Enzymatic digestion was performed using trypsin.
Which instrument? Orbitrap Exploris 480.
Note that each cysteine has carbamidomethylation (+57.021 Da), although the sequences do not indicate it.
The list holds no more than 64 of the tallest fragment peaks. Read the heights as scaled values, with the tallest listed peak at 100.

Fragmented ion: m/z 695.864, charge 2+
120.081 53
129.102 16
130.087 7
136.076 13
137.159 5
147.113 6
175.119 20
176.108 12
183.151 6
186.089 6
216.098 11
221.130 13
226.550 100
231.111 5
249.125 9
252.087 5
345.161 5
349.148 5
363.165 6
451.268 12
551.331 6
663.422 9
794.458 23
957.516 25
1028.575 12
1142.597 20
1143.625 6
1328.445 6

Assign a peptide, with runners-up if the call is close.
1) FTNAYMLVYIR (confident)

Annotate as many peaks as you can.
175.119 -> y1; 451.268 -> y3; 663.422 -> y5; 794.458 -> y6; 957.516 -> y7; 1028.575 -> y8; 1142.597 -> y9; 249.125 -> b2; 363.165 -> b3; 231.111 -> b2-H2O; 345.161 -> b3-H2O; 221.130 -> a2; 186.089 -> internal-NA; 216.098 -> internal-TN; 349.148 -> internal-NAY; 120.081 -> immonium F; 136.076 -> immonium Y

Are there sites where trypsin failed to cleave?
No missed cleavages.